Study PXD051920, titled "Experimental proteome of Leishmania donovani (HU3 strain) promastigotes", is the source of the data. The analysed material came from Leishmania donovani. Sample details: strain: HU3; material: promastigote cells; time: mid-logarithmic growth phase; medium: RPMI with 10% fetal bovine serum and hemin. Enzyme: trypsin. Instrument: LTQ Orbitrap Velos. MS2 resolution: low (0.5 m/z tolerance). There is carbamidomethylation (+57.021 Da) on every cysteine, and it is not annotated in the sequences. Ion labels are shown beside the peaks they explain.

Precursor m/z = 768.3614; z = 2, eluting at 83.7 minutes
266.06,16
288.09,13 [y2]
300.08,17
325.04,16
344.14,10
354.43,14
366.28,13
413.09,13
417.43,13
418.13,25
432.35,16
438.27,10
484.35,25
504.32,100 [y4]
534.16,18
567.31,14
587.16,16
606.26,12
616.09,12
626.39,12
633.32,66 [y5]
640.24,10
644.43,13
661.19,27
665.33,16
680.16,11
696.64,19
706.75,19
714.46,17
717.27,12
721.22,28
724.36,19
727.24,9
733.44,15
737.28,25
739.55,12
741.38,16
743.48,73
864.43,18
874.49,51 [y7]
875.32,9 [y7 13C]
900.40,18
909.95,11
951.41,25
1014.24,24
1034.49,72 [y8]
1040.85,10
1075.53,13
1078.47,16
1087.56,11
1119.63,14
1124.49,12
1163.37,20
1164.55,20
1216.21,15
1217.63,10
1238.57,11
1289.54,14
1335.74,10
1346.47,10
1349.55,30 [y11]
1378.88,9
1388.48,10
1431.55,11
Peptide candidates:
1) SVGEECIQESELR (very high, 99%)
PTMs: only the fixed ones | Precursor mass error: +9.7 ppm | Backbone bonds with an ion: 6 of 12 | Stretches of unproven order: S1-V2, G3-E5, I7-Q8, S10-E11, L12-R13